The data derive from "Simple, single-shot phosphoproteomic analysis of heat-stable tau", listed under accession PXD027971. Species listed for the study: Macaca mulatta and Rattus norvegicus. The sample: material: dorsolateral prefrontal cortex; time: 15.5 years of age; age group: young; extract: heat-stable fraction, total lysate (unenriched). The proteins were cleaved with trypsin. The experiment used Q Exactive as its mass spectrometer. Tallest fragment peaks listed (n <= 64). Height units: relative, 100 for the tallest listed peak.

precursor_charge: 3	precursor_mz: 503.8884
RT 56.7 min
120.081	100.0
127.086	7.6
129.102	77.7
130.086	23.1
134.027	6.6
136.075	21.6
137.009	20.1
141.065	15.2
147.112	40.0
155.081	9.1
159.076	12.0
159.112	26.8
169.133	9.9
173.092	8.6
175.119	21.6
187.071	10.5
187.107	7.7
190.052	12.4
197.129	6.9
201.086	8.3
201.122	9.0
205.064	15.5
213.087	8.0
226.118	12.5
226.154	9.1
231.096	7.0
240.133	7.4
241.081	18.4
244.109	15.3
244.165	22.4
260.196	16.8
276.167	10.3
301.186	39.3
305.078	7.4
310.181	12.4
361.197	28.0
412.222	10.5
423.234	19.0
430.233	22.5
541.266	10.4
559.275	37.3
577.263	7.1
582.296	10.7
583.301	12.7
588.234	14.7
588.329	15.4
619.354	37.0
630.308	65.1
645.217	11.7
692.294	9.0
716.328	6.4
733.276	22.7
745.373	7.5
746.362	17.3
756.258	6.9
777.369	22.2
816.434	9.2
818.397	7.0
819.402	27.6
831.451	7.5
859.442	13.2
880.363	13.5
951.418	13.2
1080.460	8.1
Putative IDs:
1) ADDKEACFAEEGPK: 0.99
Molecular formula: C63H96N16O25S
Calculated monoisotopic mass: 1508.6453 Da
Bond coverage: 10 of 13
Residues whose order the peaks leave open: A1-D2, D3-K4, A6-C7
Fragment annotation:
120.081: Imm-F
127.086: GP-CO internal
129.102: y1-H2O
130.086: y1-NH3
147.112: y1
155.081: GP internal
159.076: a2
173.092: EA-CO internal
187.071: b2
201.086: EA internal
226.154: y2-H2O
244.165: y2
301.186: y3
412.222: y4-H2O
430.233: y4
541.266: y5-H2O
559.275: y5
630.308: y6
733.276: b7
777.369: y7
880.363: b8
951.418: y9
1080.460: y10